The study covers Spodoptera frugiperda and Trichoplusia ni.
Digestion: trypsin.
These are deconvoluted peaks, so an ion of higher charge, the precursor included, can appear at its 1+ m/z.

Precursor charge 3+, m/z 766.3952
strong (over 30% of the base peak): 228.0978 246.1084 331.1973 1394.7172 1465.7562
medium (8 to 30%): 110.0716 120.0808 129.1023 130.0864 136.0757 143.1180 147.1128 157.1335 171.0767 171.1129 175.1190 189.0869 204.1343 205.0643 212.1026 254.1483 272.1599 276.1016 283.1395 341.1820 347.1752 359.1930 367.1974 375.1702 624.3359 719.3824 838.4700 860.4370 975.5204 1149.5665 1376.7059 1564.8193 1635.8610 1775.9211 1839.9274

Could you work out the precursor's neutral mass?
By the relation M = (m/z − 1.00728) × 3, M is 2296.164 Da.

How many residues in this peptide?
It contains 23 residues.

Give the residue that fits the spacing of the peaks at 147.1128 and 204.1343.
That is a gap of 57.0215, so it matches glycine (G) (residue mass 57.0215).

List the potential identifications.
STGLVGM(+15.99)AVAPNAHHTLGSLYGK (confidence 99%)

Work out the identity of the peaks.
immonium H (110.0716); y1-H2O (129.1023); y1-NH3 (130.0864); immonium Y (136.0757); GL-CO internal (143.1180); y1 (147.1128); b2-H2O (171.0767); GL internal (171.1129); b2 (189.0869); y2 (204.1343); GM(+15.99) internal (205.0643); PN internal (212.1026); b3-H2O (228.0978); b3 (246.1084); TGL-H2O internal (254.1483); TGL internal (272.1599); GM(+15.99)A internal (276.1016); APN internal (283.1395); a4 (331.1973); b4-H2O (341.1820); b4 (359.1930); y3 (367.1974); VGM(+15.99)A internal (375.1702); y6 (624.3359); y8 (838.4700); y9 (975.5204); y13-H2O (1376.7059); y13 (1394.7172); y14 (1465.7562); y15 (1564.8193); y16 (1635.8610); y18-CH4SO (1775.9211); y18 (1839.9274)